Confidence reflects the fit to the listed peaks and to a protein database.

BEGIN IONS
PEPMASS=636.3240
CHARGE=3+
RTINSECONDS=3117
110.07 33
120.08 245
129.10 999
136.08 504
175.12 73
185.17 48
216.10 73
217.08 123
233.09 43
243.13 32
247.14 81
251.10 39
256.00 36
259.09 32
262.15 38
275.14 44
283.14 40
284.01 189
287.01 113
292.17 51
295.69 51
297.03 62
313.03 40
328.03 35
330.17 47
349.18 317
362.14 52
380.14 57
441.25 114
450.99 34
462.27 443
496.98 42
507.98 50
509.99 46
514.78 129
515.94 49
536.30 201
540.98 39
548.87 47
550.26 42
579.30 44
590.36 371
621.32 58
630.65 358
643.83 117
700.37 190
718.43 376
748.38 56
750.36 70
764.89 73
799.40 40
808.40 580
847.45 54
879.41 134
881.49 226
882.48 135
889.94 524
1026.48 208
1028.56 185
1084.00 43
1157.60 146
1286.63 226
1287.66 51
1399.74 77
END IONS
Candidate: KYSEIEEFYQKLSSR
Certainty: almost certain, 99%
Alternative assignments: nothing close
Formula: C86H131N21O28
Calculated mass: 1905.9472 Da
Precursor error: +1.5 ppm
Explained intensity: 71%
Backbone bonds with an ion: 14 of 14
Protein: HCLS1-binding protein 3 (HS1BP3, Q53T59)
Neutral mass: 1905.950 Da
Order taken from the database: none
Ions assigned:
- 175.12: y_1
- 262.15: y_2
- 349.18: y_3
- 462.27: y_4
- 590.36: y_5
- 295.69: y_5++
- 718.43: y_6
- 881.49: y_7
- 441.25: y_7++
- 1028.56: y_8
- 514.78: y_8++
- 1157.60: y_9
- 579.30: y_9++
- 1286.63: y_10
- 643.83: y_10++
- 1399.74: y_11
- 700.37: y_11++
- 764.89: y_12++
- 808.40: y_13++
- 889.94: y_14++
- 292.17: b_2
- 621.32: b_5
- 750.36: b_6
- 879.41: b_7
- 1026.48: b_8
- 799.40: y_13-H2O++
- 275.14: b_2-NH3
- 630.65: precursor-NH3+++
- 217.08: int SE
- 233.09: int YS-H2O
- 243.13: int EI
- 251.10: int YS
- 259.09: int EE
- 330.17: int SEI
- 362.14: int YSE-H2O
- 380.14: int YSE
- 120.08: imm. F
- 136.08: imm. Y

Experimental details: Sample species: Homo sapiens. The digestion used trypsin. MS/MS fragmentation: HCD.